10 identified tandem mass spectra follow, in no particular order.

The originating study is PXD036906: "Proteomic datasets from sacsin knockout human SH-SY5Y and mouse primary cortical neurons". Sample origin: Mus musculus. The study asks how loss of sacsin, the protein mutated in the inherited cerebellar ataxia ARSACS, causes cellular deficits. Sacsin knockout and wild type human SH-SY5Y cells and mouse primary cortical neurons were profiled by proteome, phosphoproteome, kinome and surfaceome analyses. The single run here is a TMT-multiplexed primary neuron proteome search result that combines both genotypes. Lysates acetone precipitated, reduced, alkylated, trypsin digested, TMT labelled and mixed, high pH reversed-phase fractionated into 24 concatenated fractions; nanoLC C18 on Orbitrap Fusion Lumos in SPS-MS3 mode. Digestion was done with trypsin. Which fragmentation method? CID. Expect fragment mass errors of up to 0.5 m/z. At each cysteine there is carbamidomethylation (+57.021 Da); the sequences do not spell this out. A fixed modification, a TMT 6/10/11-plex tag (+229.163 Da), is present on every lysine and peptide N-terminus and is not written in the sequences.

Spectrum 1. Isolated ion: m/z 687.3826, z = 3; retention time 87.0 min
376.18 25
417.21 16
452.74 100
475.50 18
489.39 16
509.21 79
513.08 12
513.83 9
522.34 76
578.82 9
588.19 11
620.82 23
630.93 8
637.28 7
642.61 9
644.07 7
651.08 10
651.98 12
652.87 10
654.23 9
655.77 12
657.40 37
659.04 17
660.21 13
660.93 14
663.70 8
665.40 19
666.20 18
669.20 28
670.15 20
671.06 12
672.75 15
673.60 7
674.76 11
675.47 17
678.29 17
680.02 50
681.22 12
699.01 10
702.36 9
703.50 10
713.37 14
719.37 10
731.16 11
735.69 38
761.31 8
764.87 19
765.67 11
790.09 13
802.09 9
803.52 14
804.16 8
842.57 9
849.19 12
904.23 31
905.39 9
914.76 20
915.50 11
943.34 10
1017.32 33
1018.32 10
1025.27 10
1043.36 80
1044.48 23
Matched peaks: b6(2+) = 452.74, b7(2+) = 509.21, y10(2+) = 522.34, y11(2+) = 578.82, b3-H2O = 588.19, b10(2+) = 665.40, y7 = 731.16, b6 = 904.23, b6 13C = 905.39, b15(2+) = 914.76, b16(2+) = 943.34, b7 = 1017.32, b7 13C = 1018.32, y10 = 1043.36, y10 13C = 1044.48
Best hit: YNVINALPNTADSLIGR - good, 90%

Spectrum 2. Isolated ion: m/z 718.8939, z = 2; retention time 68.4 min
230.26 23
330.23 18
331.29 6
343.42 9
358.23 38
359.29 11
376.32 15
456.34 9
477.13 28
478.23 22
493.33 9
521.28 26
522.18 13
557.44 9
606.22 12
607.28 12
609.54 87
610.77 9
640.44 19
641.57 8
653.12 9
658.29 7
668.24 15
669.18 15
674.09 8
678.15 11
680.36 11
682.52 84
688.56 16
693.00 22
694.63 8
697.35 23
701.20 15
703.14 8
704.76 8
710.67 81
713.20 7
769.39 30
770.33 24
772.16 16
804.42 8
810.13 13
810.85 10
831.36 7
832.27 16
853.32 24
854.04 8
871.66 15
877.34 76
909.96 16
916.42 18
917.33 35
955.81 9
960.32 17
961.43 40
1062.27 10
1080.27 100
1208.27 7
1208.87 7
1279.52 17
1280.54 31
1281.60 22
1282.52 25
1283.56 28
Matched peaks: a1 = 330.23, b1 or y1-H2O = 358.23, y1 = 376.32, y2 = 477.13, a2 = 493.33, b2 = 521.28, y3 = 606.22, a3 = 640.44, b3 = 668.24, parent-NH3(2+) = 710.67, y4 = 769.39, b4 = 831.36, y5 = 916.42, b5 = 960.32
Best hit: QYFYETK - firm, 99%

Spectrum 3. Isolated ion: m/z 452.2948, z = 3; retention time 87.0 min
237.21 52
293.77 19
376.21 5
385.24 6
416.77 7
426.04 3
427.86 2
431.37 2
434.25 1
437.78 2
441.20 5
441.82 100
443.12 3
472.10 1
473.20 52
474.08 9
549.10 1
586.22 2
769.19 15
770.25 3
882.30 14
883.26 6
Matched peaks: y2(2+) = 237.21, y3(2+) = 293.77, b5(2+) = 385.24, b2-H2O = 426.04, b6(2+) = 441.82, y2 = 473.20, y2 13C = 474.08, y3 = 586.22, b5 = 769.19, b5 13C = 770.25, b6 = 882.30, b6 13C = 883.26
Best hit: LTEPVIPK - good, 90%

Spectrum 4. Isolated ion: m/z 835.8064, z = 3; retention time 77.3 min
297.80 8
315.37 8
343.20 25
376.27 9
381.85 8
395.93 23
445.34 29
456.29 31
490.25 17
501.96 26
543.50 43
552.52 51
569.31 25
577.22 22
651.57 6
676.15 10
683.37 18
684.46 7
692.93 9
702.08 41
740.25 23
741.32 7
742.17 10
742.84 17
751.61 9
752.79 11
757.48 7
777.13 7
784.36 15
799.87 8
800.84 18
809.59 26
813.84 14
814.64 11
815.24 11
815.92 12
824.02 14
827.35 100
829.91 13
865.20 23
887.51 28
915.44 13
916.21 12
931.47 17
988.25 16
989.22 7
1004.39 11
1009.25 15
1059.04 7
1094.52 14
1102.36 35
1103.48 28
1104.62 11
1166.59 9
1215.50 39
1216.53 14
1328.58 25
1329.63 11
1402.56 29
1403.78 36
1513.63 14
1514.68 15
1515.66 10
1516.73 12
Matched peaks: b3(2+) = 297.80, b1 = 343.20, b5(2+) = 395.93, b6(2+) = 445.34, y4 = 490.25, b7(2+) = 501.96, b8(2+) or y9(2+) = 552.52, b3-NH3 = 577.22, b10(2+) = 651.57, y5 = 676.15, b11-H2O(2+) or y12-H2O(2+) = 692.93, b11(2+) or y12(2+) = 702.08, b12(2+) = 751.61, y13(2+) = 752.79, y6 = 777.13, b13(2+) = 815.92, parent-H2O(3+) = 829.91, b14(2+) = 865.20, b15(2+) = 915.44, y8 = 1004.39, b17(2+) = 1059.04, b19(2+) = 1166.59, y12 or b11 = 1402.56
Best hit: LHNPVVLTPTTVQVTWTVDR - firm, 99%

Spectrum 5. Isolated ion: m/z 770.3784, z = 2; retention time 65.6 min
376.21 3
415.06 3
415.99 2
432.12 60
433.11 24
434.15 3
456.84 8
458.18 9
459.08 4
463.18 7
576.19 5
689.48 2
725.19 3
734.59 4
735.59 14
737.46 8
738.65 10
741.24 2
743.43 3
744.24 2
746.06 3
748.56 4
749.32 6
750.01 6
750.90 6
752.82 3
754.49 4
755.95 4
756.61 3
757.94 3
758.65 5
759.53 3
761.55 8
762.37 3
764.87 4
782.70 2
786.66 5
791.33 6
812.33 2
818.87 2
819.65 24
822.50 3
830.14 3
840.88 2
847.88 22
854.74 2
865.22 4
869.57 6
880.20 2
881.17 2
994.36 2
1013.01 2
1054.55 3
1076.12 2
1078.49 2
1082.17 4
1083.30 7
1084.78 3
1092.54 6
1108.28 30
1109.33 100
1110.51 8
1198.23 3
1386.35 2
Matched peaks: y3-NH3 = 415.06, y3 = 432.12, y3 13C = 433.11, b2 = 458.18, y6-H2O = 741.24, b7 = 1108.28
Best hit: IDYCVLDPCR - good, 85%

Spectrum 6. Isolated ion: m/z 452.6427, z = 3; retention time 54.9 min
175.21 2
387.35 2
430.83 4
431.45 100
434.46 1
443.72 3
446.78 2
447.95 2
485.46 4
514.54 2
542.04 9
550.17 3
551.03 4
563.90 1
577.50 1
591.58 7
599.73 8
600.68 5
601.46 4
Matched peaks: parent-H2O(3+) = 446.78, b5(2+) = 485.46, y7(2+) = 514.54, b6(2+) = 542.04, b7(2+) = 591.58
Best hit: VSKPVLVR - good, 90%

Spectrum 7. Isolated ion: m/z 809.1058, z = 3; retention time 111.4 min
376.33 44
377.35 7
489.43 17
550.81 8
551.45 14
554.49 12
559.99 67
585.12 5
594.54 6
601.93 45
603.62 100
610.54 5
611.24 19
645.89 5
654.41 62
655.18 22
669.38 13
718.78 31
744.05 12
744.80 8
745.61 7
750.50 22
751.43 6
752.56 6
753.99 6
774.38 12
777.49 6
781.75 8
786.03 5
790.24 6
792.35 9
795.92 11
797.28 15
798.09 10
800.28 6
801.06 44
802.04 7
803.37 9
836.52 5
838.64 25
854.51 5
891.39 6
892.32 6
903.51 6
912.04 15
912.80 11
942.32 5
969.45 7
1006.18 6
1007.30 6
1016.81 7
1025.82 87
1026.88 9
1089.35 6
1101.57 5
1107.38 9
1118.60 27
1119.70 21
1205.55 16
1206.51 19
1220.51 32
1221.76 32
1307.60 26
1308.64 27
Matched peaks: y1 = 376.33, y2 = 489.43, b8(2+) = 554.49, y8(2+) = 559.99, b9-H2O(2+) = 601.93, y9(2+) or y3 = 603.62, b9(2+) = 611.24, b10(2+) = 654.41, y4 = 750.50, y4 13C = 751.43, b5-H2O = 774.38, b5 = 792.35, b13-H2O(2+) = 801.06, parent-H2O(3+) = 803.37, b14(2+) = 838.64, b6 = 891.39, b15(2+) = 912.04, b17(2+) = 1025.82, y8-NH3 = 1101.57, b8 = 1107.38, y8 = 1118.60, y8 13C = 1119.70, y9 = 1205.55, b9 = 1220.51, b10 = 1307.60
Best hit: FNGEDVDTISPTLGFNIK - firm, 99%

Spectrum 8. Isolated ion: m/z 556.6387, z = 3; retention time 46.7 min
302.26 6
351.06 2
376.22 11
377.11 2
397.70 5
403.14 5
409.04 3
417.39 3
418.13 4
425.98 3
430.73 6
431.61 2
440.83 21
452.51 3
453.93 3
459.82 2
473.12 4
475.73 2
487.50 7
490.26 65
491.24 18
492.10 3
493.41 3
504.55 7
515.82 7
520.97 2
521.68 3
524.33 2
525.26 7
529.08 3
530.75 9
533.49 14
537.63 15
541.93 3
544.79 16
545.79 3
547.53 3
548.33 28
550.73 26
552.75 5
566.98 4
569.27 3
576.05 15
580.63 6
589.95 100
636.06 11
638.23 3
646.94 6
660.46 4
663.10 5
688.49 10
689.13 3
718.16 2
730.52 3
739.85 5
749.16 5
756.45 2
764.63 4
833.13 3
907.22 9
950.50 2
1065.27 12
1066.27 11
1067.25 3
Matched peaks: y1 = 376.22, y1 13C = 377.11, y2 = 490.26, y2 13C = 491.24, b8(2+) = 533.49, parent-H2O(3+) = 550.73, b9(2+) = 589.95, b7 = 950.50, b8 = 1065.27
Best hit: QTGFTADDINK - firm, 99%

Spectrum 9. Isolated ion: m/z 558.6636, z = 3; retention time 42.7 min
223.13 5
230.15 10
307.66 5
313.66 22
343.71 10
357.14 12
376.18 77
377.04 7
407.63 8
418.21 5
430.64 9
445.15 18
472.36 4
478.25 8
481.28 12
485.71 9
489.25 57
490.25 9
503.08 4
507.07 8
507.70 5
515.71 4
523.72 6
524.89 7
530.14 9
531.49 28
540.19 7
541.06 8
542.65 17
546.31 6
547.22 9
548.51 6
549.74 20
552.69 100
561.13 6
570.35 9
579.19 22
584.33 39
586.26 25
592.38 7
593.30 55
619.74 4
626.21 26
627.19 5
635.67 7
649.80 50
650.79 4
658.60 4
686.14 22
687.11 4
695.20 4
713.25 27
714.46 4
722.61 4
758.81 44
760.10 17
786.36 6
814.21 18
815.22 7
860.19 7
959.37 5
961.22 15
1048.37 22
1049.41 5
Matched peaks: y3(2+) = 313.66, b4(2+) = 343.71, y4(2+) = 357.14, y1 = 376.18, y1 13C = 377.04, b5(2+) = 407.63, y5(2+) = 430.64, b2 = 445.15, b6(2+) = 481.28, y6-H2O(2+) = 485.71, y2 = 489.25, y2 13C = 490.25, a3 = 530.14, b3-H2O = 540.19, b3-NH3 = 541.06, y7-H2O(2+) = 549.74, parent-H2O(3+) = 552.69, b8-H2O(2+) = 584.33, b8(2+) = 593.30, y3 = 626.21, y3 13C = 627.19, b9(2+) = 649.80, b4 = 686.14, b4 13C = 687.11, y4-H2O = 695.20, y4 = 713.25, b5 = 814.21, b5 13C = 815.22, y5 = 860.19, b6 = 961.22, b7 = 1048.37, b7 13C = 1049.41
Best hit: SQLQQFSHIK - firm, 99%

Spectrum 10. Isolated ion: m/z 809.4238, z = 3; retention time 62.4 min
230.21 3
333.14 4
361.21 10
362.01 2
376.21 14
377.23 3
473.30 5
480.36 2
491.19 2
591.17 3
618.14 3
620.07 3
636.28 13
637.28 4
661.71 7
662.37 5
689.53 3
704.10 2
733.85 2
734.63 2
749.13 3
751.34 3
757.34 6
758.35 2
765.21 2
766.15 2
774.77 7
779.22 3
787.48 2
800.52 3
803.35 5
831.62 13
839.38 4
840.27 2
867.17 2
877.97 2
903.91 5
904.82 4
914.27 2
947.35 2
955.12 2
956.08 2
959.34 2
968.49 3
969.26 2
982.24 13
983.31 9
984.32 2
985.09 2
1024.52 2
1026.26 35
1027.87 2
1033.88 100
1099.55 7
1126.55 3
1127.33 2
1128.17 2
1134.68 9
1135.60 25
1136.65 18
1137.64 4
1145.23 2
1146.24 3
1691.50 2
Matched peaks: a1 = 333.14, b1 = 361.21, y1 = 376.21, y1 13C = 377.23, y2-H2O = 473.30, y2 = 491.19, y13(3+) = 689.53, b4 = 765.21, y10(2+) = 831.62, b10(2+) = 839.38, b11(2+) = 903.91, b12(2+) = 968.49, y13-H2O(2+) = 1024.52, b13(2+) = 1026.26, y13(2+) = 1033.88
Best hit: MPCFPIESKEEEDK - firm, 99%